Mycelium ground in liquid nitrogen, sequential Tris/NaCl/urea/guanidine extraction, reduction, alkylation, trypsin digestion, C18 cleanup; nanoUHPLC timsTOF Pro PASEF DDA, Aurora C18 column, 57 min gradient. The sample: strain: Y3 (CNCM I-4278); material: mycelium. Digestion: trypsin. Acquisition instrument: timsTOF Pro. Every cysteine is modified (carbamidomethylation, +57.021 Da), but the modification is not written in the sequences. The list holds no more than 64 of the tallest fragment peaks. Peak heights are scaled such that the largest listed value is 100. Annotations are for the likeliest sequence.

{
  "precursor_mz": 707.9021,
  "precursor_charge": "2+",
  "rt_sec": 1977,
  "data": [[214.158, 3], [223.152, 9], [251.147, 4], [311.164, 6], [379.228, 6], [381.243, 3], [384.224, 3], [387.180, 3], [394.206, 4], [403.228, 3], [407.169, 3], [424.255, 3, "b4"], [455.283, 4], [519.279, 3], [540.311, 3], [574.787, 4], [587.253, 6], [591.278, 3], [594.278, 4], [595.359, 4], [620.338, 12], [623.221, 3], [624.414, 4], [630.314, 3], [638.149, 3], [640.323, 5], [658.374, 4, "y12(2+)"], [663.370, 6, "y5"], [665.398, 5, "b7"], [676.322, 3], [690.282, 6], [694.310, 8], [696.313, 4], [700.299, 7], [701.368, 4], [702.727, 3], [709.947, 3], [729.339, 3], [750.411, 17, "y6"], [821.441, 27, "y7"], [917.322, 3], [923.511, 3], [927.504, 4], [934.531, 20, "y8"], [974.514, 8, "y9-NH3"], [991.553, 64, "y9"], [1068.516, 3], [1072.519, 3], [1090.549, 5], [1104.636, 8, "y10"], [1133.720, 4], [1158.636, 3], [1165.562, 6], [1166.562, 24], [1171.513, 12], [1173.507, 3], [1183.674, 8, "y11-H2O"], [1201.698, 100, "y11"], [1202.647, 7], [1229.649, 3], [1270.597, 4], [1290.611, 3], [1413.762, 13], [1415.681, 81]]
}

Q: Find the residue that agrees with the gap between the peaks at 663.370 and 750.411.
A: That is a gap of 87.041, so it matches serine (S) (residue mass 87.032).

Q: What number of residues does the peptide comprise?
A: The peptide has 13 residues.

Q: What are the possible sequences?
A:
1. VNPIGIASLQFQK (0.99)

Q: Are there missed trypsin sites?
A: No, none.

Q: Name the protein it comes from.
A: Cytochrome P450 monooxygenase (PDIGIT_LOCUS14606, A0A9W4UT87), residues 42 to 54.

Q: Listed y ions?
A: y5, y6, y7, y8, y9, y10, y11 and y12.